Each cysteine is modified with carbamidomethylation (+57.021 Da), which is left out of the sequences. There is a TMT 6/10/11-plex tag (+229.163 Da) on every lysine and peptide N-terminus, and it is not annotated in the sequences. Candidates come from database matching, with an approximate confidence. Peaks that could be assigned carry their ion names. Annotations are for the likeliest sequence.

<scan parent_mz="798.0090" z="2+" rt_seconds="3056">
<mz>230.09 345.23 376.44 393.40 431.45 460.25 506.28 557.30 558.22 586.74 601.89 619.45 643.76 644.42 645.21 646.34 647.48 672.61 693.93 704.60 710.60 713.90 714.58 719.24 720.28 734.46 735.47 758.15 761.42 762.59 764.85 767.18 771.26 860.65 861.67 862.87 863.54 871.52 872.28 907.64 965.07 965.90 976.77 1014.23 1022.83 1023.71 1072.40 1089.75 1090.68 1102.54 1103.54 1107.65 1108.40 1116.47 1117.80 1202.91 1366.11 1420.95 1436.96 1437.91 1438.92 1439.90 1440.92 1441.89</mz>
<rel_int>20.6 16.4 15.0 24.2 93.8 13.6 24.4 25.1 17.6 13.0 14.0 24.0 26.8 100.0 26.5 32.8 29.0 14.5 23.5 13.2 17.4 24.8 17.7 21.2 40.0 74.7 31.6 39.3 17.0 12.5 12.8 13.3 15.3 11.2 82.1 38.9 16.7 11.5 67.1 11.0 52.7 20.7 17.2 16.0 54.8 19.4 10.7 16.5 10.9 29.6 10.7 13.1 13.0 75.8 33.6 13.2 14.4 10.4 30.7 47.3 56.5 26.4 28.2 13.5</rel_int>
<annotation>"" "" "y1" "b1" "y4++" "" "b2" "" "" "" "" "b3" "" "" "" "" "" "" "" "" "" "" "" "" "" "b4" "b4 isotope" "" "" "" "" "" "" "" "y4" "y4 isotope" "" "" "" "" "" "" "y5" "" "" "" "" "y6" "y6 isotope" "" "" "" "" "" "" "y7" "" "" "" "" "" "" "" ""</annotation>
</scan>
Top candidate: YLLDKGAK
Est. probability: 98%
Monoisotopic mass: 1594.0063 Da
Error: -1.8 ppm
Share of listed intensity explained: 26%
Residues the ladder does not order: K5-A7

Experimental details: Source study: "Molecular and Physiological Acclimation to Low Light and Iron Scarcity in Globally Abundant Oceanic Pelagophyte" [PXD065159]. Sample from Pelagomonas calceolata. The study examines how the marine pelagophyte Pelagomonas calceolata acclimates to combined iron and light limitation. Cultures grown at high or low light and iron replete, deplete, or iron-resupplied were sampled at day and night for TMT-labelled proteomics, pooled into five TMT 10-plex sets with internal reference channels and fractionated by high-pH chromatography. Cell pellets lysed, proteins reduced, alkylated, trypsin digested, C18 desalted, TMT10plex labelled with pooled reference channels, five sets fractionated by high-pH C18 and analysed on an LTQ Orbitrap Velos. Sample details: strain: CCMP1756; material: cells; medium: Aquil synthetic seawater; mixed conditions: iron replete, deplete and resupply at high and low light, day and night, plus pooled reference; fraction: 10. Enzyme used for proteolysis: trypsin. Fragmentation was carried out by CID, with LTQ Orbitrap Velos as the instrument. Fragment masses are of low resolution, good to about 0.5 m/z.